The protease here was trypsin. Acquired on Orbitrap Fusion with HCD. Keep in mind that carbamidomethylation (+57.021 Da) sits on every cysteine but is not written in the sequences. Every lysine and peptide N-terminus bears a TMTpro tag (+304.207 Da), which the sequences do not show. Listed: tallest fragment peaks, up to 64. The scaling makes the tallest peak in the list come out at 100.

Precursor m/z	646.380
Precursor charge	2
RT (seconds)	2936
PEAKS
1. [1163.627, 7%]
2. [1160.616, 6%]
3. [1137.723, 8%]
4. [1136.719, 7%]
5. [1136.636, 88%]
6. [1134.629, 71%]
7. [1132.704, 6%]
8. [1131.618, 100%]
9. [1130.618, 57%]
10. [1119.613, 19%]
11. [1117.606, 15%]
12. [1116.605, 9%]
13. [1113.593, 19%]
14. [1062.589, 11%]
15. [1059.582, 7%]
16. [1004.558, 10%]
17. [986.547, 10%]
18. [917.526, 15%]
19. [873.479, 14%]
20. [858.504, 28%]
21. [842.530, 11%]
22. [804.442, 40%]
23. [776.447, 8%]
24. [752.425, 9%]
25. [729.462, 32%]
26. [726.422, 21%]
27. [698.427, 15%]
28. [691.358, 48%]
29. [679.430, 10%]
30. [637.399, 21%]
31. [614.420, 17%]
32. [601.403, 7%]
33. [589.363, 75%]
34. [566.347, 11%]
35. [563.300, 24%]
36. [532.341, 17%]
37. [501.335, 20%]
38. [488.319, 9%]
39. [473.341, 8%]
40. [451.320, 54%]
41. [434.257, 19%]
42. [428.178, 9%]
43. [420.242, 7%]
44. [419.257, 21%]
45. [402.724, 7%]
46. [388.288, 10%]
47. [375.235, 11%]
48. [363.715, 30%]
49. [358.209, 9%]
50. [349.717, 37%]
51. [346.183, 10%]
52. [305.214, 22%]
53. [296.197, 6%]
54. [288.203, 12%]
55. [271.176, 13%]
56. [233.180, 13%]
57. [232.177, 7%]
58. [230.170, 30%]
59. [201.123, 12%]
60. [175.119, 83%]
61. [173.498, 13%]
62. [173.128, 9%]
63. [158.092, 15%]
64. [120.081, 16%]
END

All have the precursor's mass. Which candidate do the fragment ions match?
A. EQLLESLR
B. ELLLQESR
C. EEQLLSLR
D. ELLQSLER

Pick C, EEQLLSLR.

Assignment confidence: 0.99
Peak labels: {"y1": 175.12, "b3": 691.36, "b4": 804.44, "y6": 729.46, "y7": 858.50, "b2": 563.30, "tag ion": 305.21, "b1": 434.26, "b5": 917.53, "y1-17": 158.09, "y2-17": 271.18, "y2": 288.20, "y3": 375.24, "b6": 1004.56, "b6-18": 986.55, "y4": 488.32, "y3-17": 358.21, "a4": 776.45, "y5": 601.40}